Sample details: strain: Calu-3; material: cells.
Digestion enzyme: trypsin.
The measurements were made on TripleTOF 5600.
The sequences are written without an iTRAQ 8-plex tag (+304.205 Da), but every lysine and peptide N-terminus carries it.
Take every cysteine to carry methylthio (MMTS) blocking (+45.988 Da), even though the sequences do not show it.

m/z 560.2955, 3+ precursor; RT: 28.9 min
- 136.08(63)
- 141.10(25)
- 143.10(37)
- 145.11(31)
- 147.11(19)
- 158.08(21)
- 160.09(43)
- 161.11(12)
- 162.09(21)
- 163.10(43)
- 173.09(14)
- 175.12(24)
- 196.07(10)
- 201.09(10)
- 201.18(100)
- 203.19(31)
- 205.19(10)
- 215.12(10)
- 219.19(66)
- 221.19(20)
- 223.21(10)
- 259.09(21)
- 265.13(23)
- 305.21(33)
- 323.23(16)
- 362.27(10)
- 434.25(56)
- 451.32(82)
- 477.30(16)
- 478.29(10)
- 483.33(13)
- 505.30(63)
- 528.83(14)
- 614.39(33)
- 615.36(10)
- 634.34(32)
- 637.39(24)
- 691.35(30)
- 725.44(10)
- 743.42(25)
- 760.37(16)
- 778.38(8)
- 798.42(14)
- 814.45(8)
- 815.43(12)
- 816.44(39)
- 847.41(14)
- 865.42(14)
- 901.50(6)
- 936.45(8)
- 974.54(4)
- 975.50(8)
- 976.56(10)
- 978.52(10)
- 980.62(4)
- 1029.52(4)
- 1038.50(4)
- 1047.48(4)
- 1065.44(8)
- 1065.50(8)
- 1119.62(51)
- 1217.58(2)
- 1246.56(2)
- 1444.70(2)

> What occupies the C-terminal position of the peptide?
The residue is lysine (K).

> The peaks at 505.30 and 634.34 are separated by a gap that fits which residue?
Gap of 129.04 observed, consistent with residue mass 129.04 for glutamate (E).

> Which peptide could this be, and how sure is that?
* EAEGSSAEYK | 0.99

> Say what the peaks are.
ion	m/z
y1	451.32
y2	614.39
y3	743.42
y4	814.45
y5	901.50
b1	434.25
b2	505.30
b3	634.34
b4	691.35
b5	778.38
b6	865.42
b7	936.45
b8	1065.50
b5-H2O	760.37
b6-H2O	847.41
b8-H2O	1047.48
a2	477.30
immonium Y	136.08
tag ion	305.21

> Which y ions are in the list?
y1, y2, y3, y4 and y5.

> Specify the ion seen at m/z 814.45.
m/z 814.45 represents y4, namely the last 4 residues (AEYK), charge 1+.

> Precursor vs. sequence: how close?
Expected m/z 560.2963; deviation -1.4 ppm.